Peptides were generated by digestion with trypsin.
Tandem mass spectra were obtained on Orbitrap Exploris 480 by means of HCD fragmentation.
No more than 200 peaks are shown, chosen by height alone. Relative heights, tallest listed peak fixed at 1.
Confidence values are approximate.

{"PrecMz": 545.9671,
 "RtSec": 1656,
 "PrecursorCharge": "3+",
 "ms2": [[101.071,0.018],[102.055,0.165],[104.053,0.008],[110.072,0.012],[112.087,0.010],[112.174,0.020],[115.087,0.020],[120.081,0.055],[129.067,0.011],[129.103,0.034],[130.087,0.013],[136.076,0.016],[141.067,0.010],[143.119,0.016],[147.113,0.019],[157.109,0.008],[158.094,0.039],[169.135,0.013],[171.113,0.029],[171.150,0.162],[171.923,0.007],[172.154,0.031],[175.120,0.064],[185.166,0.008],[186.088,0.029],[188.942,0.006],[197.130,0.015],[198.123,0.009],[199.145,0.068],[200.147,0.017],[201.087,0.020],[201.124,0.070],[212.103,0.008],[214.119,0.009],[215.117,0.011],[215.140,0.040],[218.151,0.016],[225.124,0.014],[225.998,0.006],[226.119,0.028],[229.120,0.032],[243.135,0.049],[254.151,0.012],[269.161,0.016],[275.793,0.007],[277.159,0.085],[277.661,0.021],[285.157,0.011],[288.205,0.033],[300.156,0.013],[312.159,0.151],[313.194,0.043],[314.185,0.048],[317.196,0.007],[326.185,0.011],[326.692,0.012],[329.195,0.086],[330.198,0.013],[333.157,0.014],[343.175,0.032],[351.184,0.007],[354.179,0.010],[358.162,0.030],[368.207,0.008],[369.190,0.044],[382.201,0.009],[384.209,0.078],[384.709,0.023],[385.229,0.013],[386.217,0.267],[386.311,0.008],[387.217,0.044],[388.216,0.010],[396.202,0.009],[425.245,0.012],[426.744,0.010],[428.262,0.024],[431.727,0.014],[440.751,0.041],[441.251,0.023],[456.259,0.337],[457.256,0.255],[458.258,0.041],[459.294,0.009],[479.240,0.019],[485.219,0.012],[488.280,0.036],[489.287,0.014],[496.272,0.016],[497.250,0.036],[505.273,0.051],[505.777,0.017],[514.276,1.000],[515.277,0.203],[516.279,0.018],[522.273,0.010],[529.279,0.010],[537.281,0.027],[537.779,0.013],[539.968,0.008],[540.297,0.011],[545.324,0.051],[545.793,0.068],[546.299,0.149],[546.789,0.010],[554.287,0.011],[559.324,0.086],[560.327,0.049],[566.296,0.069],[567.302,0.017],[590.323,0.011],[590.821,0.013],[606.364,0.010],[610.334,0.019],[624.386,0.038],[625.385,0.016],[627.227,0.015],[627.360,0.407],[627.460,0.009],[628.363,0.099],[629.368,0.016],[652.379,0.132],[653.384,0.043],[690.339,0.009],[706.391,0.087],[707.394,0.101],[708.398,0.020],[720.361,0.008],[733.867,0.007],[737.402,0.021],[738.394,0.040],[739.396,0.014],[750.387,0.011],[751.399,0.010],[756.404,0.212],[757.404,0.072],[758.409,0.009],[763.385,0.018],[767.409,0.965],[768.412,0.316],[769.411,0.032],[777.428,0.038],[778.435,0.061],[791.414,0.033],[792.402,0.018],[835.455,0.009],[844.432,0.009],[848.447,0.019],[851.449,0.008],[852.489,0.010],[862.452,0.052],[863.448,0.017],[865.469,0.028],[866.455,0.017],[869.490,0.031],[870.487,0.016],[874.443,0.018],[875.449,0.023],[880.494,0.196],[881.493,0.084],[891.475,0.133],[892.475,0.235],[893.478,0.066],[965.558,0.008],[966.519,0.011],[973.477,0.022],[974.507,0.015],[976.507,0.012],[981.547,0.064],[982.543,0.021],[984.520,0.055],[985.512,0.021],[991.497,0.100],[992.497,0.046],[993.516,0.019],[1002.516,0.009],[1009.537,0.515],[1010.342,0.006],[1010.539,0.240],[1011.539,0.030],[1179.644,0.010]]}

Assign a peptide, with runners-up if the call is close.
RGEIPVDIELGAGPGR (very high)

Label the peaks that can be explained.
[(514.276, "y6"), (767.409, "b7"), (1009.537, "b9"), (627.360, "y7"), (456.259, "b4"), (768.412, "b7 M+1"), (386.217, "y4"), (457.256, "y5"), (1010.539, "b9 M+1"), (756.404, "y8"), (515.277, "y6 M+1"), (880.494, "b8"), (102.055, "imm E"), (312.159, "PVD internal"), (652.379, "b6"), (628.363, "y7 M+1"), (329.195, "y3"), (277.159, "b5++"), (881.493, "b8 M+1"), (384.209, "b7++"), (757.404, "y8 M+1"), (201.124, "DI-CO internal"), (981.547, "a9"), (175.120, "y1"), (984.520, "y10"), (505.273, "b9++"), (243.135, "EI internal"), (314.185, "y7++"), (369.190, "y4-NH3"), (387.217, "y4 M+1"), (653.384, "b6 M+1"), (458.258, "y5 M+1"), (440.751, "b8++"), (215.140, "EI-CO internal"), (738.394, "y8-H2O"), (158.094, "y1-NH3"), (624.386, "a6"), (497.250, "y6-NH3"), (769.411, "b7 M+2"), (343.175, "b3"), (229.120, "DI internal"), (869.490, "y9"), (1011.539, "b9 M+2"), (358.162, "DIE internal"), (186.088, "GAG internal"), (171.113, "LG internal"), (226.119, "AGP internal"), (428.262, "a4"), (384.709, "b7++ M+1"), (441.251, "b8++ M+1"), (982.543, "a9 M+1"), (277.661, "b5++ M+1"), (610.334, "y7-NH3"), (516.279, "y6 M+2"), (101.071, "GA-CO internal"), (505.777, "b9++ M+1"), (629.368, "y7 M+2"), (496.272, "b9-H2O++"), (870.487, "y9 M+1"), (625.385, "a6 M+1"), (143.119, "LG-CO internal"), (197.130, "PV internal"), (225.124, "EI-H2O internal"), (739.396, "y8-H2O M+1"), (169.135, "PV-CO internal"), (300.156, "GEI internal"), (590.821, "y12++"), (330.198, "y3 M+1"), (326.692, "b6++"), (425.245, "IPVD internal"), (554.287, "PVDIE internal"), (750.387, "b7-NH3"), (590.323, "b11++"), (540.297, "precursor-NH3+++"), (215.117, "y2-NH3"), (129.067, "GA internal"), (1179.644, "b11"), (112.087, "imm R-NH3"), (758.409, "y8 M+2"), (539.968, "precursor-H2O+++"), (212.103, "GPG internal"), (157.109, "y1-H2O"), (368.207, "y4-H2O")]
Looks chimeric with: VVNAFAAELR (2+), giving b2 199.145, y2 288.205, y5 559.324, y6 706.391, y7 777.428, y8 891.475